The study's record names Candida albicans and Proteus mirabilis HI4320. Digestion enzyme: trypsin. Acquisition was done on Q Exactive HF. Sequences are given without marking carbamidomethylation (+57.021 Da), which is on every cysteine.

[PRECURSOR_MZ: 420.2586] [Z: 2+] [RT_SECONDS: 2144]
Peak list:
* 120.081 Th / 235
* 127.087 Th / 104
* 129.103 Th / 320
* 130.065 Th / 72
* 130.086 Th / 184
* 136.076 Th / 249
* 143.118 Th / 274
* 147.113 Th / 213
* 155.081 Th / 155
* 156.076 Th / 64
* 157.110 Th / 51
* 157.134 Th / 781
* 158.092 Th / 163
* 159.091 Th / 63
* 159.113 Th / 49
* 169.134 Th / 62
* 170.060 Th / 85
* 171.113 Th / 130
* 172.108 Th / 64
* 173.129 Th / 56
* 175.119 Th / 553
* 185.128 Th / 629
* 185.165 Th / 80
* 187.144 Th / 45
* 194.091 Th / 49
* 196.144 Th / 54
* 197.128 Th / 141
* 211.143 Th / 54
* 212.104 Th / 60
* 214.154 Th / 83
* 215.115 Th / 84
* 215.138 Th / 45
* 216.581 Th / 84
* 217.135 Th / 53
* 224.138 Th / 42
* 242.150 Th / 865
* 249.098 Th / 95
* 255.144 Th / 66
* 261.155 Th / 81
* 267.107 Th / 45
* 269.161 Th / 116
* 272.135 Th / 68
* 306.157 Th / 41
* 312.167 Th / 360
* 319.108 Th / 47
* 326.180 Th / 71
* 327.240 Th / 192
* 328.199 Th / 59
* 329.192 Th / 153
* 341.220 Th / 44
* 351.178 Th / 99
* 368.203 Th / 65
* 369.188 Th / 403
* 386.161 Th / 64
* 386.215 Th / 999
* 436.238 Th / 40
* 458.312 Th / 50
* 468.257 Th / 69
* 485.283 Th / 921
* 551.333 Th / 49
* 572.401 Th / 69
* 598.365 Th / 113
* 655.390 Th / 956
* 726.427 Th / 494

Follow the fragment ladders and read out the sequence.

Precursor m/z 420.2586, charge 2+, neutral mass 838.503 Da.

y series read C-terminus first; origin at water plus a proton (19.018):
y1 175.119: +156.101 = R
y3 329.192: +154.073 = a gap that fits G + P (order open)
y4 386.215: +57.023 = G
y5 485.283: +99.068 = V
y6 598.365: +113.082 = L/I
y7 655.390: +57.025 = G
y8 726.427: +71.037 = A
Intact peptide (MH+) less the final y ion: 113.08 = L/I

From the N-terminus, the b series, with one proton (1.007) as its origin:
b2 185.128: +184.121 = a gap that fits A + L/I (order open)
b3 242.150: +57.022 = G

So far the sequence reads LAGLVG[154.073 Da]R, with masses in place of the unread parts. Mass does not tell L from I, so L stands for either.

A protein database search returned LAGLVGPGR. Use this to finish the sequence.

The gap of 154.073 is PG, calculated 154.074.
Total: 838.502 Da calculated, 838.503 Da from the precursor.

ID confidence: very strong, 99%
Ions assigned: 127.09 int GP-CO, 143.12 int GL-CO, 155.08 int GP, 157.11 y1-H2O, 157.13 a2, 158.09 y1-NH3, 171.11 int GL, 175.12 y1, 185.13 b2, 212.10 int GPG, 214.15 a3, 215.12 y2-NH3, 224.14 b3-H2O, 242.15 b3, 312.17 y3-NH3, 328.20 y7++, 329.19 y3, 341.22 int AGLV, 368.20 y4-H2O, 369.19 y4-NH3, 386.22 y4, 468.26 y5-NH3, 485.28 y5, 598.37 y6, 655.39 y7, 726.43 y8